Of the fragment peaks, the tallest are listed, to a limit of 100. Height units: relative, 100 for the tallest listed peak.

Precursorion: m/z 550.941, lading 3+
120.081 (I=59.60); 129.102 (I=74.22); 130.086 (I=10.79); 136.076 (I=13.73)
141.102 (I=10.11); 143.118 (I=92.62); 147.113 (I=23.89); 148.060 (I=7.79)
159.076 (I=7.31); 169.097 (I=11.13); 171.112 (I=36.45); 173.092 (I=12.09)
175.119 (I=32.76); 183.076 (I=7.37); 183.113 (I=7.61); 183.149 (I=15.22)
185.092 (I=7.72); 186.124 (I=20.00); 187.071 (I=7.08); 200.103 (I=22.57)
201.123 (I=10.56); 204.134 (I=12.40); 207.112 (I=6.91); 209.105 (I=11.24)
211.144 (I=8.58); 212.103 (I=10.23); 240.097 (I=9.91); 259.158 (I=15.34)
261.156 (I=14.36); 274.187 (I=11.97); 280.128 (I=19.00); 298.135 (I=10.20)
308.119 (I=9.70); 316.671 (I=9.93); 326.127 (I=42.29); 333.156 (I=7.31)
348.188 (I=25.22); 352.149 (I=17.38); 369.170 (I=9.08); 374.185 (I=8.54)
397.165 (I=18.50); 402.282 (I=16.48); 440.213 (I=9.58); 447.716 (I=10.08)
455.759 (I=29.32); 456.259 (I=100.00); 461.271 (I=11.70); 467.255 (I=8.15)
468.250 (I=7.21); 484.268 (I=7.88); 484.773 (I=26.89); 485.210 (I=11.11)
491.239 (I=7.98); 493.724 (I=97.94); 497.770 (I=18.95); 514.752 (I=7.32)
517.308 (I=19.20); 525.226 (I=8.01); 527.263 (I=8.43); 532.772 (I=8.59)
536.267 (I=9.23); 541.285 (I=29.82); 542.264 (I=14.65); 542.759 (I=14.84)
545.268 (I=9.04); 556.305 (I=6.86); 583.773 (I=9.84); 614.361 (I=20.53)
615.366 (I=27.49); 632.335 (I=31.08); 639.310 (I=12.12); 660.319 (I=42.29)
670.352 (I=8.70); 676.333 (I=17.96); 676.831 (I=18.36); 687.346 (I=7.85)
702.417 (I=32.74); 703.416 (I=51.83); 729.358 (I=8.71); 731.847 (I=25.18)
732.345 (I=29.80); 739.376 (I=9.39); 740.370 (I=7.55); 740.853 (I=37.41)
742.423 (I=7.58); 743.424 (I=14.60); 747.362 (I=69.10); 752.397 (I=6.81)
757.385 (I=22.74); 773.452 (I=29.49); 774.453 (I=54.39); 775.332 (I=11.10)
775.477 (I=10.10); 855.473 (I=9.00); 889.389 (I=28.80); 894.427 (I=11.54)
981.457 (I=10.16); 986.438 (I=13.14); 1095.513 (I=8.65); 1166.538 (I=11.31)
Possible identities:
- AVEK(+57.02)ANSFDDDKVR - 90%
Modified residues: carbamidomethylation on K4 | Calculated mass: 1649.8009 Da | Cleavages seen: 13 of 13 | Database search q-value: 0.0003 | Observed mass: 1649.801 Da | Order taken from the database: none
Identified fragments: Imm-F 120.081; a2 143.118; b2 171.112; y1 175.119; y4²⁺ 259.158; y2 274.187; y5²⁺ 316.671; y6²⁺ 374.185; y3 402.282; y7²⁺ 447.716; b4-H2O 467.255; y8²⁺ 491.239; y4 517.308; y13³⁺ 527.263; precursor-NH3³⁺ 545.268; b5 556.305; y10²⁺ 583.773; y5 632.335; b6 670.352; y11²⁺ 676.333; y11²⁺ 13C 676.831; y6-H2O 729.358; y12-H2O²⁺ 731.847; y12-NH3²⁺ 732.345; b7-H2O 739.376; y12²⁺ 740.853; y6 747.362; b7 757.385; y7 894.427; y8 981.457; y9 1095.513; y10 1166.538

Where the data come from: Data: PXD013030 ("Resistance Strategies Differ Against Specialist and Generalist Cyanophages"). The digesting enzyme was trypsin. Spectra from Q Exactive, fragmentation method HCD.